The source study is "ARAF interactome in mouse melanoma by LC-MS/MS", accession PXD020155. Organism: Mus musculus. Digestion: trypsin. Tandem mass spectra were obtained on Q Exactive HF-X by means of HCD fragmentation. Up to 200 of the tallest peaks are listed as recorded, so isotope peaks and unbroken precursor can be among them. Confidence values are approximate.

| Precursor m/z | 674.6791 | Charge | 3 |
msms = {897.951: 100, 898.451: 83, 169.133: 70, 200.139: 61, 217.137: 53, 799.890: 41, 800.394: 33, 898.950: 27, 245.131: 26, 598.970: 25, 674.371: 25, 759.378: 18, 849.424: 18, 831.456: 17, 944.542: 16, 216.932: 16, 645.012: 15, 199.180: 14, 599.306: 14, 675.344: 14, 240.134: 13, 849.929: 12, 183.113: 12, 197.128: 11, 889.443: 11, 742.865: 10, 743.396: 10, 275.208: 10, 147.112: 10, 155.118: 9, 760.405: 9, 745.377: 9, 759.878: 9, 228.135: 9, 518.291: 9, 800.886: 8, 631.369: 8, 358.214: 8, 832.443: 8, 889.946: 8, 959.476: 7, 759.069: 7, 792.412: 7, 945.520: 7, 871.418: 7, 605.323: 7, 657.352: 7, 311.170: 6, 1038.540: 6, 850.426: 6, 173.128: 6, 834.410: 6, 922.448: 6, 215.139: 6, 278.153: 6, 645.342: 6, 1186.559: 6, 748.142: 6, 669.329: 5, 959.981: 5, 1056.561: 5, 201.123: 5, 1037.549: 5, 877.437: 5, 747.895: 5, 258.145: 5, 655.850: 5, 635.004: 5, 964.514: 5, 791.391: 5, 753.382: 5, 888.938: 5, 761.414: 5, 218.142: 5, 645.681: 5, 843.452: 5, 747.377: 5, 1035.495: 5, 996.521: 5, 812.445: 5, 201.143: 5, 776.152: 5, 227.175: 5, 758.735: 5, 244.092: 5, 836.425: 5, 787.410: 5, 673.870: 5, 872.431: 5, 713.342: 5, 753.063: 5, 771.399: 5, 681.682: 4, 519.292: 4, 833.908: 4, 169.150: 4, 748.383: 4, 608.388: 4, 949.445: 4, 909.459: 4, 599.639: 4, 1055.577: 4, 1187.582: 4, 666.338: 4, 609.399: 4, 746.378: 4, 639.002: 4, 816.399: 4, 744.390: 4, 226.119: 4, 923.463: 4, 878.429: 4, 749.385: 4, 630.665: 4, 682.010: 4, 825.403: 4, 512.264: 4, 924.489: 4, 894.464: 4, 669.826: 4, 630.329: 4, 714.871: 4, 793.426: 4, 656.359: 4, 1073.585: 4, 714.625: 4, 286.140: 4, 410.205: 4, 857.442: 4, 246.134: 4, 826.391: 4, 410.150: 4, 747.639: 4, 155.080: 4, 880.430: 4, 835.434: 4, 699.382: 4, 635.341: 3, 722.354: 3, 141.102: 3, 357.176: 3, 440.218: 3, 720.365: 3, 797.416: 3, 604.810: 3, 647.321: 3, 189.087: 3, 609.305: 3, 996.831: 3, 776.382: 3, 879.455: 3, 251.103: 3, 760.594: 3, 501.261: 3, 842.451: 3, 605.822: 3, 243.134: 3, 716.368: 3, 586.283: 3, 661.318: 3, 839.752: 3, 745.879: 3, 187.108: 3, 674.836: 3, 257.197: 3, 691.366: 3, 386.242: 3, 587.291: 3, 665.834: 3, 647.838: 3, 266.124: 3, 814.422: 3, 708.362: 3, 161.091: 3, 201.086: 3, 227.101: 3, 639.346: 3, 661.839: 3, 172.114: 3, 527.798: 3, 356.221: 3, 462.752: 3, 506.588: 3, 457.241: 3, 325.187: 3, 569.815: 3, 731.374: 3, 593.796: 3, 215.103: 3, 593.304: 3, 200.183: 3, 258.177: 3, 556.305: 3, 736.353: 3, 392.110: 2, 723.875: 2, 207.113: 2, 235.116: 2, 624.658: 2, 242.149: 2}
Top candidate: NLPVNFEVARESGPPHMK, probability 99%
Chemical formula: C89H140N26O26S
Backbone bonds with an ion: 10 of 17
Protein: Double-stranded RNA-binding protein Staufen homolog 1 (Stau1, Q9Z108)
Protein positions: 109-126
Organism: Mus musculus
Order taken from the database: N1-L2, V8-S12, G13-P14, P15-H16
Peak identities:
147.112 → y1
200.139 → a2
228.135 → b2
278.153 → y2
311.170 → int. PVN
325.187 → b3
512.264 → y4
598.970 → y16 3+
599.306 → y16 3+ isotope
599.639 → y16 3+ 2nd isotope
604.810 → y11 2+
666.338 → y6
669.329 → y12 2+
669.826 → y12 2+ isotope
742.865 → y13 2+
747.377 → b14-NH3 2+
799.890 → y14 2+
800.394 → y14 2+ isotope
849.424 → y15 2+
849.929 → y15 2+ isotope
850.426 → y15 2+ 2nd isotope
888.938 → y16-H2O 2+
889.443 → y16-NH3 2+
889.946 → y16-NH3 2+ isotope
897.951 → y16 2+
898.451 → y16 2+ isotope
898.950 → y16 2+ 2nd isotope